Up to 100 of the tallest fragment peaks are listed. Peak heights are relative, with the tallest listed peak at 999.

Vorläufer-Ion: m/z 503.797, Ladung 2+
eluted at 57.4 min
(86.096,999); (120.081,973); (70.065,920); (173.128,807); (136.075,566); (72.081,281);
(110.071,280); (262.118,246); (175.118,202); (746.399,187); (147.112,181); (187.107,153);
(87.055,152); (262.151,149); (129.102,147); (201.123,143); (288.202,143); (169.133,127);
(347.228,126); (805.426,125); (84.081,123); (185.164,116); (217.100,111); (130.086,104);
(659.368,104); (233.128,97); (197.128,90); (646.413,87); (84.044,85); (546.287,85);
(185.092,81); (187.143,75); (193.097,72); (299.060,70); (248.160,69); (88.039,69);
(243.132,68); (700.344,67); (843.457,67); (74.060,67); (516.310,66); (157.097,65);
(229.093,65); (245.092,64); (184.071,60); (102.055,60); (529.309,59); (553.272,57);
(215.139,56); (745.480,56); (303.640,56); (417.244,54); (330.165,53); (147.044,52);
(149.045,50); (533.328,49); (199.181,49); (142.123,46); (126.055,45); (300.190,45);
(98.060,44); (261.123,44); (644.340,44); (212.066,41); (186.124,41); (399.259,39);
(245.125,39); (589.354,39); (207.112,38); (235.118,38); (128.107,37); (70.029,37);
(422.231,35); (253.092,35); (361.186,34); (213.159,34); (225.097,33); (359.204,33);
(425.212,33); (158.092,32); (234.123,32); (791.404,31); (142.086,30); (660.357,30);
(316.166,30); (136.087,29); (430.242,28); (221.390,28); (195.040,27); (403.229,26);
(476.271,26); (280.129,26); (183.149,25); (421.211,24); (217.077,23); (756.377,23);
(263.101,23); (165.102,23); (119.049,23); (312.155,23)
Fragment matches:
| m/z | ion |
|---|---|
| 72.081 | imm(V) |
| 74.060 | imm(T) |
| 84.081 | imm(K-NH3) |
| 86.096 | imm(L/I) |
| 87.055 | imm(N) |
| 120.081 | imm(F) |
| 129.102 | y1-H2O |
| 130.086 | y1-NH3 |
| 147.112 | y1 |
| 234.123 | a2 |
| 245.092 | b2-NH3 |
| 248.160 | y2 |
| 262.118 | b2 |
| 347.228 | y3 |
| 361.186 | b3 |
| 399.259 | internal-VLK(+58.01) |
| 422.231 | b7-NH3^2 |
| 533.328 | y4 |
| 646.413 | y5 |
| 745.480 | y6 |
| 843.457 | b7-NH3 |
Rank 1: FNVLK(+58.01)VTK (prob. 0.75)
Precursor neutral mass: 1005.579 Da

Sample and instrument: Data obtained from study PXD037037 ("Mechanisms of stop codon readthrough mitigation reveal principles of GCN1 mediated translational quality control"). Organisms in this study: Caenorhabditis elegans and Homo sapiens. Protease used: trypsin. Instrument: Q Exactive HF (fragmentation by HCD).